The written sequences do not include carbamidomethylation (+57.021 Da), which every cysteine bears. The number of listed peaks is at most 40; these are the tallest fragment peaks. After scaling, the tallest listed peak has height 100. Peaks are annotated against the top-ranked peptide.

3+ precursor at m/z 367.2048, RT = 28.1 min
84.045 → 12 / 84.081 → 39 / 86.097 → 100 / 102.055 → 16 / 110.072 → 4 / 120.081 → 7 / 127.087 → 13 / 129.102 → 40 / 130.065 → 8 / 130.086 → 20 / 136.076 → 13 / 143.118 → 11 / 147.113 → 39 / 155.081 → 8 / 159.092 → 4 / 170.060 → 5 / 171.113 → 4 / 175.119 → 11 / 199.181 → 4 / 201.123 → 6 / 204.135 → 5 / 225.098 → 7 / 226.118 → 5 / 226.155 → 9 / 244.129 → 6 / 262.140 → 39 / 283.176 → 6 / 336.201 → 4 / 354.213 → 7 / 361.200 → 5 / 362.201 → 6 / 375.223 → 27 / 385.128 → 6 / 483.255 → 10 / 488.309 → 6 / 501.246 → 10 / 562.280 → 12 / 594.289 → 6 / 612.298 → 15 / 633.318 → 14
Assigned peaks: imm E-H2O 84.045 | imm K-NH3 84.081 | imm L/I 86.097 | imm E 102.055 | a2 127.087 | y1-H2O 129.102 | y1-NH3 130.086 | y1 147.113 | b2 155.081 | int PK 226.155 | y2-H2O 244.129 | y2 262.140 | b3 283.176 | b4-H2O 336.201 | b4 354.213 | precursor-H2O(3+) 361.200 | y3 375.223 | b5 483.255 | y4 488.309 | b6-H2O 594.289 | b6 612.298
Putative peptide: GPKAEEILDK 0.99
Modified residues: none
Theoretical neutral mass: 1098.5921 Da
Mass error: +0.4 ppm
Share of listed intensity explained: 75%
Bonds covered: 8 of 9
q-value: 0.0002
Observed mass: 1098.593 Da
Residues whose order the peaks leave open: G1-P2

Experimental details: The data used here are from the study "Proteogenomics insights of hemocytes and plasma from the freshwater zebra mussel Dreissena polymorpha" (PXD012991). Sample from Dreissena polymorpha. Enzyme: trypsin. The mass spectrometer used for acquisition was Q Exactive.